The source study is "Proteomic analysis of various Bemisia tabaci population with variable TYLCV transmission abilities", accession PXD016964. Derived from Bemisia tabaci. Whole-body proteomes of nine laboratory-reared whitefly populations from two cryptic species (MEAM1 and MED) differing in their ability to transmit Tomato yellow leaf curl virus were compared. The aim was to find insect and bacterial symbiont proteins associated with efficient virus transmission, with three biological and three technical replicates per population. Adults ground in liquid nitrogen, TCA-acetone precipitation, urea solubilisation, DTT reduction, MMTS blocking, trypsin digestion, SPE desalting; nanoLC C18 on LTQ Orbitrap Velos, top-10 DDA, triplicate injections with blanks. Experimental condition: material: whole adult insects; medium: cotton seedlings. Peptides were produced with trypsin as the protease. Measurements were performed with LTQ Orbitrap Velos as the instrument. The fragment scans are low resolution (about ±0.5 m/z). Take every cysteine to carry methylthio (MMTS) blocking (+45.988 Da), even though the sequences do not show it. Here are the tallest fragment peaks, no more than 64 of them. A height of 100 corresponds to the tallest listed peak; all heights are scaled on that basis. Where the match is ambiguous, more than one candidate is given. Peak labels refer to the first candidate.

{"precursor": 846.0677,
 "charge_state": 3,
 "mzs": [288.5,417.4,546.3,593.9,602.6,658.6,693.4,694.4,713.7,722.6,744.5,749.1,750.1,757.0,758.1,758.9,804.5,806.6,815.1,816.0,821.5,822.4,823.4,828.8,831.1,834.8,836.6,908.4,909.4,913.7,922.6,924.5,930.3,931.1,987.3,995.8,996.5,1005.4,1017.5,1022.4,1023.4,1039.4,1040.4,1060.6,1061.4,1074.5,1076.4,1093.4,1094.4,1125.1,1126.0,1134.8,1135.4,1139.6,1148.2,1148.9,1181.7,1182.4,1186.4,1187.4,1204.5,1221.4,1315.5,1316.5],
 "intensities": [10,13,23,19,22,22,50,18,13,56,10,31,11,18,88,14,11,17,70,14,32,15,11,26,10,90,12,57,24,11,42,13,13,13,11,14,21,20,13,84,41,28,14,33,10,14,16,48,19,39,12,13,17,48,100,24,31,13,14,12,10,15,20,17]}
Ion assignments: y3 (417.4); y4 (546.3); b9(2+) (593.9); y5 (693.4); y5 iso1 (694.4); b11(2+) (722.6); y12(2+) or b12-18(2+) (749.1); b12(2+) (758.1); b13(2+) (815.1); y6 (821.5); y6 iso1 (822.4); y7 (908.4); y7 iso1 (909.4); b15(2+) (922.6); b7 (924.5); b16(2+) (995.8); y8-17 (1005.4); y8 (1022.4); y8 iso1 (1023.4); b8 (1039.4); b8 iso1 (1040.4); b17(2+) (1060.6); y17(2+) (1074.5); y9-17 (1076.4); y9 (1093.4); y9 iso1 (1094.4); b18(2+) (1125.1); y18(2+) (1148.2); b19(2+) (1181.7); b9 (1186.4); b9 iso1 (1187.4); y10 (1221.4); b10 (1315.5); b10 iso1 (1316.5)
Putative IDs:
* IKFDKEYDFEQANSQFEELR 99%
Mods: none
Elemental formula: C114H166N28O38
Precursor mass error: -4.1 ppm
Cleavages seen: 15 of 19
Protein match: Uncharacterized protein (BEMITA_LOCUS430, A0A9P0G1D4)
Protein positions: 347-366
Taxon: Bemisia tabaci
Measured neutral mass: 2535.181 Da
Order not fixed by the main ion series: I1-K2, D4-Y7